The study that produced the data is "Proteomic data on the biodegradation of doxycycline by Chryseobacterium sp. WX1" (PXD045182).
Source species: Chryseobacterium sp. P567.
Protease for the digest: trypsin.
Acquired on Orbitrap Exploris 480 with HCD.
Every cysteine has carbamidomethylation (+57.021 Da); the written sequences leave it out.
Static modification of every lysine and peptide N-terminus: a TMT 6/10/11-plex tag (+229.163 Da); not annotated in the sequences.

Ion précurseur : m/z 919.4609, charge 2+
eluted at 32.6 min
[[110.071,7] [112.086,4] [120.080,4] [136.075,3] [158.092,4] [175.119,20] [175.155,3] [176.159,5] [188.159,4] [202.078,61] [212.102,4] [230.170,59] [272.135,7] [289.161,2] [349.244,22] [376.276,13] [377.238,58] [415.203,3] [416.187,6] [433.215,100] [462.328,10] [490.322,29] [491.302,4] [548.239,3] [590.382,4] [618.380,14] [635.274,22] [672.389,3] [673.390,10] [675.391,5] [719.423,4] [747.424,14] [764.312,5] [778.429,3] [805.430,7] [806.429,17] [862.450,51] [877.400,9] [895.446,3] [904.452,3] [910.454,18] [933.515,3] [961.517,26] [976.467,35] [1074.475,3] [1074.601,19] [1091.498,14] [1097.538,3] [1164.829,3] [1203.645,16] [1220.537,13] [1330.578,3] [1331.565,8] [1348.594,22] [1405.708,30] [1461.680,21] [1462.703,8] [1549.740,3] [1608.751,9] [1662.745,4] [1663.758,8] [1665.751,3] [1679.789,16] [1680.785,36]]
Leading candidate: FIQEDVLESDGSNR (firm)
Mods: only the fixed ones; Calculated mass: 1836.9057 Da; Mass error: +0.9 ppm; Matched intensity: 73%; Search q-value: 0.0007; Observed mass: 1836.907 Da; Order taken from the database: G11-S12
Ion assignments:
175.119 y1
289.161 y2
433.215 y4
548.239 y5
635.274 y6
764.312 y7
877.400 y8
976.467 y9
1091.498 y10
1220.537 y11
1348.594 y12
1461.680 y13
377.238 b1
490.322 b2
618.380 b3
747.424 b4
862.450 b5
961.517 b6
1074.601 b7
1203.645 b8
1405.708 b10
158.092 y1-17
272.135 y2-17
415.203 y4-18
416.187 y4-17
1074.475 y10-17
1330.578 y12-18
1331.565 y12-17
349.244 a1
462.328 a2
590.382 a3
719.423 a4
910.454 p-18^2+
112.086 immonium R-17
120.080 immonium F
230.170 intact tag